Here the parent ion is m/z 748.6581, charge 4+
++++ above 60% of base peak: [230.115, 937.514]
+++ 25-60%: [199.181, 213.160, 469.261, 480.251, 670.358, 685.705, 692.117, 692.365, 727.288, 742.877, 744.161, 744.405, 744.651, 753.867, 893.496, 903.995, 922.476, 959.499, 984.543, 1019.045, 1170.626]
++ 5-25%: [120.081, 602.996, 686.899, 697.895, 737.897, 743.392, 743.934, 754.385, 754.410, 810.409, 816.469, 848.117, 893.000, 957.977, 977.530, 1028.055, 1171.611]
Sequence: LLSHSLLVTLASHLPSDFTPAVHASLDK with a sodium ion in place of a proton (+21.982 Da) (unlocalised)
Confidence: uncertain, 40%
Fragment ions: 670.358 is y6; 937.514 is y9; 469.261 is y9++; 753.867 is y14++; 810.409 is y15++; 957.977 is y18++; 743.392 is y21+++; 922.476 is y26+++; 692.117 is y26++++; 686.899 is b13++; 903.995 is b17++; 602.996 is b17+++; 977.530 is b18++; 1028.055 is b19++; 685.705 is b19+++; 1019.045 is b19-H2O++; 199.181 is a2; 744.161 is precursor-H2O++++; 744.405 is precursor-NH3++++; 213.160 is int(LV); 120.081 is F immonium; 692.365 is y26++++ isotope; 744.651 is precursor-NH3++++ isotope

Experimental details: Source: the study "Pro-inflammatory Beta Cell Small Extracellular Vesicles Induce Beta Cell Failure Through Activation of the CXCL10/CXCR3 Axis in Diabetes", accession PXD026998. This one is from Mus musculus. Recorded for this sample: strain: MIN6; material: small extracellular vesicles from beta cells; treatment: pro-inflammatory cytokines. The peptides result from digestion with trypsin. Acquired on Orbitrap Fusion Lumos with HCD.